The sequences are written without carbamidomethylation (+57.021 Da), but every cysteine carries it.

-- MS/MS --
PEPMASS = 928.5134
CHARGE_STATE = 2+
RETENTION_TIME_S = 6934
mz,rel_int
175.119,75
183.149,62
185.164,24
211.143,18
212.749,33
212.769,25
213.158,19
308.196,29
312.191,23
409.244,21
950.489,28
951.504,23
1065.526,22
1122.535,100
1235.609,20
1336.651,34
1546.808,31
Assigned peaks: 175.12 [y1 +R], 950.49 [y8], 1065.53 [y9 +D], 1122.54 [y10 +G], 1235.61 [y11 +I], 1336.65 [y12 +T], 1546.81 [y14 +PL], 213.16 [b2 +LV], 185.16 [a2], 183.15 [PL-CO internal], 211.14 [PL internal], 308.20 [PPL internal], 312.19 [PLT internal], 409.24 [PPLT internal]
Assignment: LVPPLTIGDTEVGEFLR
P(correct): 0.99
Modified residues: none | Error: +1.7 ppm | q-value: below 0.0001 | Precursor neutral mass: 1855.012 Da | Order not shown by the fragments: L1-V2, P4-L5, T10-L16

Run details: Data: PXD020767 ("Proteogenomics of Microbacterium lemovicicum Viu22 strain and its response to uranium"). The biological source of the sample is Microbacterium sp. LEw-1055. Sample conditions: strain: Viu22. Peptides were produced with trypsin as the protease. Recorded on Q Exactive HF.